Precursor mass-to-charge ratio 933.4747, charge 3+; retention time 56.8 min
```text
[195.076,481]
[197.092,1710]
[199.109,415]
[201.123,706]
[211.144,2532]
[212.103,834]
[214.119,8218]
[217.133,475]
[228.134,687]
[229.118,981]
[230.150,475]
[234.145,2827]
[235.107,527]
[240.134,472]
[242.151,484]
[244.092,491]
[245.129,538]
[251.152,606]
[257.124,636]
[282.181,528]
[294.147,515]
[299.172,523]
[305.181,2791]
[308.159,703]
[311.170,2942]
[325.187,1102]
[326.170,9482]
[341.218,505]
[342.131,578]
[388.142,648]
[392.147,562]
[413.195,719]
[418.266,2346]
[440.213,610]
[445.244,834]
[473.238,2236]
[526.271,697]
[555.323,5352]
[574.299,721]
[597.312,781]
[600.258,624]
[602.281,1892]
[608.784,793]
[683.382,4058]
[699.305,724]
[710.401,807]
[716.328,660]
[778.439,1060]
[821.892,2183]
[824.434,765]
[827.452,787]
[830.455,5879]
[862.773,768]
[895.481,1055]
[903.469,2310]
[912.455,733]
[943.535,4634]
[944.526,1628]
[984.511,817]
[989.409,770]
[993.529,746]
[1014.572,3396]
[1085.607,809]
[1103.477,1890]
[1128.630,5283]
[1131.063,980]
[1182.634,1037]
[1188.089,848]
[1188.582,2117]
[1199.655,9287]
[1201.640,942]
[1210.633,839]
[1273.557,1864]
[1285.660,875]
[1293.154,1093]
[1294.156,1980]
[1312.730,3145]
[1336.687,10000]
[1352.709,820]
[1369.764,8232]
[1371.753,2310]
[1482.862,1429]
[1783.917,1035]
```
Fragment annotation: 326.170 is int. PID, 1199.655 is y11+, 1369.764 is y13+, 214.119 is b2+, 830.455 is y7+, 555.323 is y5+, 1128.630 is y10+, 943.535 is y8+, 683.382 is y6+, 1014.572 is y9+, 1312.730 is y12+, 311.170 is b3+, 234.145 is y2+, 305.181 is y3+, 211.144 is int. PI, 418.266 is y4+, 473.238 is int. PIDF, 1188.582 is y22++ M+1, 602.281 is int. PIDFE, 197.092 is b2-NH3+, 1482.862 is y14+, 325.187 is int. NPI, 1293.154 is y24++, 1182.634 is y11-NH3+, 229.118 is int. ID, 1188.089 is y22++, 212.103 is int. NP, 827.452 is y16++, 413.195 is int. FQH, 201.123 is y4-NH3++, 228.134 is int. NL, 716.328 is int. PIDFEN, 257.124 is int. ANA, 440.213 is int. NPID, 251.152 is int. HL, 392.147 is int. DFE, 299.172 is int. IAN, 294.147 is b3-NH3+, 244.092 is int. EN, 242.151 is int. GIA
Proposed peptide: VNPIDFENSEGNLGIANALFQHLASK 99%
Mods: none
Molecular formula: C124H192N34O40
Cleavages seen: 17 of 25
Observed mass: 2797.402 Da

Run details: Enzyme: trypsin. MS used: Q Exactive.